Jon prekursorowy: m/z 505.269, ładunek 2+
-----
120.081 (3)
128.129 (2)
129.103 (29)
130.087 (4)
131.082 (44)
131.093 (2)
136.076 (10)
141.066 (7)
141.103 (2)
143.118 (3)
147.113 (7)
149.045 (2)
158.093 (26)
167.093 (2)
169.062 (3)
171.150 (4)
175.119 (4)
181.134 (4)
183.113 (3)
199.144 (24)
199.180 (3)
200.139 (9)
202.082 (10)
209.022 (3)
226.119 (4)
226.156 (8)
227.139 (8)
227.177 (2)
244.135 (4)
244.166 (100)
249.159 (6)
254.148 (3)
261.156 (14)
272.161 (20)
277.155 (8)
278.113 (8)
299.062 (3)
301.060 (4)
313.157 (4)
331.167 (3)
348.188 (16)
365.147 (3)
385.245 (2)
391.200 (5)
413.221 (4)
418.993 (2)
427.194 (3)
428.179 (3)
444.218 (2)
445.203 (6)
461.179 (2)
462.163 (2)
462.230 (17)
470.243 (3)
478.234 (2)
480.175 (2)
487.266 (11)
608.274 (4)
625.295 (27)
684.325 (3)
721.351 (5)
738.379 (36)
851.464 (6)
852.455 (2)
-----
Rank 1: [Carbamidomethyl]-TLIYNSNK - probable
PTMs: carbamidomethylation on the N-terminus
Intensity explained: 69%
Bond coverage: 7 of 7
Neutral mass: 1008.523 Da
Fragment assignments:
129.103 y1-H2O
130.087 y1-NH3
131.082 a1
136.076 Imm-Y
147.113 y1
199.180 internal LI-CO
202.082 internal NS
227.177 internal LI
244.166 a2
249.159 internal IY-CO
254.148 b2-H2O
261.156 y2
272.161 b2
277.155 internal IY
278.113 internal YN
348.188 y3
365.147 internal YNS
385.245 b3
391.200 internal IYN
444.218 y4-H2O
445.203 y4-NH3
462.230 y4
478.234 internal IYNS
608.274 y5-NH3
625.295 y5
721.351 y6-NH3
738.379 y6
851.464 y7

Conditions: Proteolytic enzyme: trypsin. Acquired on Q Exactive HF with HCD.